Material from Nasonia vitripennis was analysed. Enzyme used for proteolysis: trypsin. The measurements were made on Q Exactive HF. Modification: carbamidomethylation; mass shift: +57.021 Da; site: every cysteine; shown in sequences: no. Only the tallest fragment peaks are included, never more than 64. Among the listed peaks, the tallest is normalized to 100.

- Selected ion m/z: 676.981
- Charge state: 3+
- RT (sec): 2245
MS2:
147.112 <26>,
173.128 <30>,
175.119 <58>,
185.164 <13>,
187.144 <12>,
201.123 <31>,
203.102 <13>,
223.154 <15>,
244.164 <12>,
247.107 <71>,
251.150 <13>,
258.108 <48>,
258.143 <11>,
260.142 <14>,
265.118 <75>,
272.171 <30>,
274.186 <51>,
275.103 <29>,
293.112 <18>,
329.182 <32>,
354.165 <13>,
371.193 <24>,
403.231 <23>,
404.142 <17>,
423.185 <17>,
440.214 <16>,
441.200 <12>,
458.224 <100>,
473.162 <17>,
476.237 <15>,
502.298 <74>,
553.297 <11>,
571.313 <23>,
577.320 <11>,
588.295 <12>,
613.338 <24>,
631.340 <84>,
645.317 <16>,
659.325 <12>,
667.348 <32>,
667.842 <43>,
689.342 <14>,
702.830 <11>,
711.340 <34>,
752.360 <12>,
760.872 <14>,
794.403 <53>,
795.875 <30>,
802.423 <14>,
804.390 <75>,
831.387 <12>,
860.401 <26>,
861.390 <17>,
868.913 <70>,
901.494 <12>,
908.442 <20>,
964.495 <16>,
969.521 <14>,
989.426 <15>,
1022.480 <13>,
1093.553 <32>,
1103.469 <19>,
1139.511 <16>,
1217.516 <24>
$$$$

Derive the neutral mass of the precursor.
2027.921 Da, obtained as 3 × (m/z − 1.00728).

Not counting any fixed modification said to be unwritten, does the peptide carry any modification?
None.

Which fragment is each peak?
- y1, 175.119
- y2, 274.186
- y3, 403.231
- y4, 502.298
- y5, 631.340
- y6, 794.403
- y7, 908.442
- y8, 1022.480
- y11++, 711.340
- y12++, 760.872
- y13++, 804.390
- y14++, 868.913
- b2, 293.112
- y11-NH3++, 702.830
- y12-NH3++, 752.360
- y13-NH3++, 795.875
- y14-NH3++, 860.401
- b2-H2O, 275.103
- b3-H2O, 404.142
- b8-H2O, 989.426
- b9-H2O, 1103.469
- b10-H2O, 1217.516
- a2, 265.118

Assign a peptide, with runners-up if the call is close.
EYESVRDQNNYEVEVR
Certainty: 0.99

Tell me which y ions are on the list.
y1, y2, y3, y4, y5, y6, y7, y8, y11, y12, y13 and y14.

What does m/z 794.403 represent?
Assignment for m/z 794.403: y6, i.e. the last 6 residues (YEVEVR), charge 1+.

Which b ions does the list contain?
b2.